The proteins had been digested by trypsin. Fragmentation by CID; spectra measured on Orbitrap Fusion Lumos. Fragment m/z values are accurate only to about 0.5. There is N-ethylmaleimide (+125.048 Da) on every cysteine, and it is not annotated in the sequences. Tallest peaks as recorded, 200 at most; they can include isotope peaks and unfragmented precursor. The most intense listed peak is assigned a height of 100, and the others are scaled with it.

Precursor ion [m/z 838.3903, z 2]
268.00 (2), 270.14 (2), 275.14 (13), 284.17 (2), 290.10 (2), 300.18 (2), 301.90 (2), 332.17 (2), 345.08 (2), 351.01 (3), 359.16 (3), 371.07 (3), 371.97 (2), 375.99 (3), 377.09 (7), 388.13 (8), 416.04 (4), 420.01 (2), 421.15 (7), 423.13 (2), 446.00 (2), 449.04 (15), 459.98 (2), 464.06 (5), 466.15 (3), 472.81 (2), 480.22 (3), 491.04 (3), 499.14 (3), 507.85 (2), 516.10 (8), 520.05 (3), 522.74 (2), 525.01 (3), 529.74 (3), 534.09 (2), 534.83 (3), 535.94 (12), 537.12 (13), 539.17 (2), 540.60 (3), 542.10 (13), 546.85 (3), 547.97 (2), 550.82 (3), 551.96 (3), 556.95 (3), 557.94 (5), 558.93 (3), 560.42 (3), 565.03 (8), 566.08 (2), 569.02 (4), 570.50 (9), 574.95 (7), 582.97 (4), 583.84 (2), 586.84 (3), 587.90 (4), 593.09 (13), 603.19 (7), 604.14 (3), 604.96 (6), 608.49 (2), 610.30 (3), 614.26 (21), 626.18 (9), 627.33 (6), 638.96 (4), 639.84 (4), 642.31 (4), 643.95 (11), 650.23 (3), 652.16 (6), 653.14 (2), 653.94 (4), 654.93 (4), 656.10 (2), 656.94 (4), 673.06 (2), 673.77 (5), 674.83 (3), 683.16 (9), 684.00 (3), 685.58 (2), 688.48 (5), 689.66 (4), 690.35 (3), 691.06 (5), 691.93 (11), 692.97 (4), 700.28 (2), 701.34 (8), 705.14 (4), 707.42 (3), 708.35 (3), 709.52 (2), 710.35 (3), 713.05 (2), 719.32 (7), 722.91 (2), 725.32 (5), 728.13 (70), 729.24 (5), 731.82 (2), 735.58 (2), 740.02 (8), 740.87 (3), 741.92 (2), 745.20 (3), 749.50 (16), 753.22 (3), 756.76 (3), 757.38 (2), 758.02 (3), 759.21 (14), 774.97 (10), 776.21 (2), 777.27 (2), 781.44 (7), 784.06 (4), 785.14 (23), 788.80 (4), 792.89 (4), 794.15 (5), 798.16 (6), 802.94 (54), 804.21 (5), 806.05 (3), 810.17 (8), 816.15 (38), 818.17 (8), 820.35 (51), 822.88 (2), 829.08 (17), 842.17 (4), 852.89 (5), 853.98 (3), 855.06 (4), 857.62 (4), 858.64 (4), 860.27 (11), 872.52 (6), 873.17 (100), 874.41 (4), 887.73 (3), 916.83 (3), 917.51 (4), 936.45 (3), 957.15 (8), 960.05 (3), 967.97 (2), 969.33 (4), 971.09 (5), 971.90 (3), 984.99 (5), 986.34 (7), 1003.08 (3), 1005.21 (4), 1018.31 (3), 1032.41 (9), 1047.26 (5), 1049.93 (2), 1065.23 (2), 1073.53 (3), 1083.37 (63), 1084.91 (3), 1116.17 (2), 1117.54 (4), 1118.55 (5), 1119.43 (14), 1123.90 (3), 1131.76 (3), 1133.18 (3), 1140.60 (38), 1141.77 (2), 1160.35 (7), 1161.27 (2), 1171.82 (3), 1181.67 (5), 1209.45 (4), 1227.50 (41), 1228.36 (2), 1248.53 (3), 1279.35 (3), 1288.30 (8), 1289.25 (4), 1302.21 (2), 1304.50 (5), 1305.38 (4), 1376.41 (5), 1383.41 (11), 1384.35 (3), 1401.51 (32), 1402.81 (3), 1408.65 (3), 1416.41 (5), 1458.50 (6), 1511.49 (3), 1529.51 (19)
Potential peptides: {"GYCSGPLGGDQQIGAK": 0.99}
Molecular formula: C71H110N20O25S
Calculated monoisotopic mass: 1674.7672 Da
Explained intensity: 52%
Bond coverage: 15 of 15
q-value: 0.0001
Precursor neutral mass: 1674.766 Da
Fragment assignments: y3 at 275.14 | y4 at 388.13 | b3 at 449.04 | y5 at 516.10 | b4 at 535.94 | y11++ at 542.10 | a5 at 565.03 | y12++ at 570.50 | b5 at 593.09 | y13++ at 614.26 | y6-H2O at 626.18 | y6 at 643.95 | y14++ at 728.13 | y7 at 759.21 | b7-H2O at 785.14 | b7 at 802.94 | y15++ at 810.17 | y8 at 816.15 | parent-H2O++ at 829.08 | b8-H2O at 842.17 | b8 at 860.27 | y9 at 873.17 | y10 at 986.34 | b10 at 1032.41 | y11 at 1083.37 | y12 at 1140.60 | y12 isotope at 1141.77 | b11 at 1160.35 | b11 isotope at 1161.27 | y13 at 1227.50 | y13 isotope at 1228.36 | b12 at 1288.30 | b12 isotope at 1289.25 | b13-H2O at 1383.41 | b13 at 1401.51 | b14 at 1458.50 | b15-H2O at 1511.49 | b15 at 1529.51